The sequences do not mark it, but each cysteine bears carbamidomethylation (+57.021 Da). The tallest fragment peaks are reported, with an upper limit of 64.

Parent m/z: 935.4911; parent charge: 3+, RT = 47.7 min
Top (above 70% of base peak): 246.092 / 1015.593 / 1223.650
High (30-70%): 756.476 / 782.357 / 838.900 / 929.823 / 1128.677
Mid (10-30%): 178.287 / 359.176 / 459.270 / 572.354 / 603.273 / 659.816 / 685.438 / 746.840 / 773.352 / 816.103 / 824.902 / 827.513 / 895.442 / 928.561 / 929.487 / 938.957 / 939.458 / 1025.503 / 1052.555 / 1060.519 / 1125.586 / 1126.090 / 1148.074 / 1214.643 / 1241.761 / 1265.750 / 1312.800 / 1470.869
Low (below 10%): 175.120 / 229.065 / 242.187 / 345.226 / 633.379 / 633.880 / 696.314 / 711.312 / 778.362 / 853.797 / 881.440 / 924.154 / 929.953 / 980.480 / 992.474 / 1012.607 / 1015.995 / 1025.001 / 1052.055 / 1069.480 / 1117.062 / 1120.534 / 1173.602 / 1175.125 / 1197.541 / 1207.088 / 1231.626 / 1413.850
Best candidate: MNIPVFHDDQHGTAIISTAAILNGLR
Chance of being right: 99%
Alternatives: nothing close
PTMs: none; Error: +2.7 ppm; Share of listed intensity explained: 85%; Residues whose order the peaks leave open: M1-N2, H7-D9, G24-L25
Annotated peaks: 175.120 y1, 229.065 b2-NH3, 246.092 b2, 345.226 y3, 359.176 b3, 459.270 y4, 572.354 y5, 685.438 y6, 696.314 b12^2, 711.312 int. PVFHDD, 746.840 b13^2, 756.476 y7, 773.352 b14-H2O^2, 782.357 b14^2, 816.103 y23^3, 827.513 y8, 838.900 b15^2, 853.797 y24^3, 895.442 b16^2, 928.561 y9, 929.487 precursor-H2O^3, 929.823 precursor-NH3^3, 929.953 b17-H2O^2, 938.957 b17^2, 939.458 b17^2 13C, 980.480 b18-H2O^2, 1015.593 y10, 1015.995 b19-H2O^2, 1025.001 b19^2, 1025.503 b19^2 13C, 1052.055 y20^2, 1052.555 y20^2 13C, 1060.519 b20^2, 1069.480 b9, 1117.062 b21^2, 1125.586 y21^2, 1126.090 y21^2 13C, 1128.677 y11, 1173.602 b22^2, 1175.125 y22^2, 1197.541 b10, 1214.643 y23-H2O^2, 1223.650 y23^2, 1241.761 y12, 1312.800 y13, 1413.850 y14, 1470.869 y15

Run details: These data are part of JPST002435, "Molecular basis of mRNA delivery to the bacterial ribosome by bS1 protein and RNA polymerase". The sample is from Escherichia coli. Recorded for this sample: fraction: peptide SEC fraction 6. Proteins were digested with trypsin. Instrument: Orbitrap Fusion Lumos; fragmentation: HCD.